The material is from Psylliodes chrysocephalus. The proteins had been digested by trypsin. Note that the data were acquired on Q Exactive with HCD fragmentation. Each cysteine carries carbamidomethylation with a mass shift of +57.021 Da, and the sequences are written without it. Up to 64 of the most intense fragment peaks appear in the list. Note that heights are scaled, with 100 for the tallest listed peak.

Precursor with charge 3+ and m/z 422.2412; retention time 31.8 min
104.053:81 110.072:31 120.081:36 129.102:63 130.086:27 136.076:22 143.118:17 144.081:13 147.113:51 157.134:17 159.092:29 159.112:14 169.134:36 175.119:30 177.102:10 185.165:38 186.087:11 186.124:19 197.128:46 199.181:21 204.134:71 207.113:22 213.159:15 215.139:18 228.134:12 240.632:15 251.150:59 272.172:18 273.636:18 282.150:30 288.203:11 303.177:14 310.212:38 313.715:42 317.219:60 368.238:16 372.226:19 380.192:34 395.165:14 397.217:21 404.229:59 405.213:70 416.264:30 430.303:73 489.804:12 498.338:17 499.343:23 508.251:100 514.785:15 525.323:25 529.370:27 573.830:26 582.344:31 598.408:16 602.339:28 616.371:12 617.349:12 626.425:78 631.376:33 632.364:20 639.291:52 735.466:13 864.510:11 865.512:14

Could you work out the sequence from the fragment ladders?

At charge 3+, a precursor m/z of 422.2412 gives a neutral mass of 1263.702 Da.

The y ions, taken from the C-terminus, build up from water plus a proton (19.018):
y1 147.113: +128.095 = K
y2 204.134: +57.021 = G
y3 317.219: +113.085 = L/I
y4 430.303: +113.084 = L/I
y5 529.370: +99.067 = V
y6 626.425: +97.055 = P
Delta (MH+ - last y): 638.28 = unidentified residues

Reading the b ions from the N-terminus, with a proton (1.007) as the start:
b2 251.150: +250.143 = tentatively H + L/I, order unknown
b3 380.192: +129.042 = E
b4 508.251: +128.059 = Q
b5 639.291: +131.040 = M

The steps fix <250.143>EQMPVLLGK, where a mass stands for residues that they leave open. L = Leu or Ile.

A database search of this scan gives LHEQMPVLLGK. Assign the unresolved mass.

Gap 250.143 -> LH (250.143)
Calculated mass 1263.701 Da; observed 1263.702 Da.

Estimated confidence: very strong, 99%
Annotation: 104.053 imm(M), 110.072 imm(H), 129.102 y1-H2O, 130.086 y1-NH3, 147.113 y1, 159.112 y3^2, 169.134 internal PV-CO, 185.165 internal VL-CO, 186.124 y2-H2O, 197.128 internal PV, 204.134 y2, 213.159 internal VL, 251.150 b2, 310.212 internal PVL, 313.715 y6^2, 317.219 y3, 380.192 b3, 395.165 internal HEQ, 430.303 y4, 508.251 b4, 529.370 y5, 626.425 y6, 639.291 b5